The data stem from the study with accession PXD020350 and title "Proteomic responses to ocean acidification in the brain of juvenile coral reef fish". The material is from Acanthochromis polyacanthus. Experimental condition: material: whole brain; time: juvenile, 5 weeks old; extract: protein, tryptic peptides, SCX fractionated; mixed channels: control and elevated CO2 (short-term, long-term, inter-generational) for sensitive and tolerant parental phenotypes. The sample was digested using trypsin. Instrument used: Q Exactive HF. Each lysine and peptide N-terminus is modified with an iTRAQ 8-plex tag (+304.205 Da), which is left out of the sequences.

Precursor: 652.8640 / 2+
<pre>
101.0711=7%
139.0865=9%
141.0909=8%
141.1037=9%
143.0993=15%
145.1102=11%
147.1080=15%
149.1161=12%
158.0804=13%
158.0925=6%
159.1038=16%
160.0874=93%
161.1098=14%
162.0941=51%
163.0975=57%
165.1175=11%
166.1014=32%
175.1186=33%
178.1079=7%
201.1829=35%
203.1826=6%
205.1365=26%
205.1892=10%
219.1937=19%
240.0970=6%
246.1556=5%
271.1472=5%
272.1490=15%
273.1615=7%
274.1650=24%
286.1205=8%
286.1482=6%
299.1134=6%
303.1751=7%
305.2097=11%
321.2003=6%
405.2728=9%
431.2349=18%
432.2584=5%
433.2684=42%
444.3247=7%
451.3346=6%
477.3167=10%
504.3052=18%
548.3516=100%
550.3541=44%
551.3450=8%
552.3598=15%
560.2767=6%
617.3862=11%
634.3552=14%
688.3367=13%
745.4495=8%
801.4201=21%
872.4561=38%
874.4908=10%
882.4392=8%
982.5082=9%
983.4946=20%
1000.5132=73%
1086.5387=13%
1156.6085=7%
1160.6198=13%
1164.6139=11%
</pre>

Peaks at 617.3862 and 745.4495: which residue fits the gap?
The observed gap, 128.0633, agrees with the residue mass of glutamine (Q), 128.0586.

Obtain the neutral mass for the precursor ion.
1303.713 Da, found by subtracting 1.00728 from the m/z and multiplying the difference by 2.

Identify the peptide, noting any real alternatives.
QALQEQQR [99%]

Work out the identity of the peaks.
101.0711: immonium Q | 158.0925: y1-NH3 | 175.1186: y1 | 286.1482: y2-NH3 | 303.1751: y2 | 305.2097: intact tag | 405.2728: a1 | 431.2349: y3 | 433.2684: b1 | 504.3052: b2 | 560.2767: y4 | 617.3862: b3 | 688.3367: y5 | 745.4495: b4 | 801.4201: y6 | 872.4561: y7 | 874.4908: b5

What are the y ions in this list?
y1, y2, y3, y4, y5, y6 and y7.

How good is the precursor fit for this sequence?
m/z calculated: 652.8648. Resulting error: -1.3 ppm.

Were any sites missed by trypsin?
No, none.

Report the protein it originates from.
Intersectin-1 (A0A3Q1HZS5), residues 332 to 339.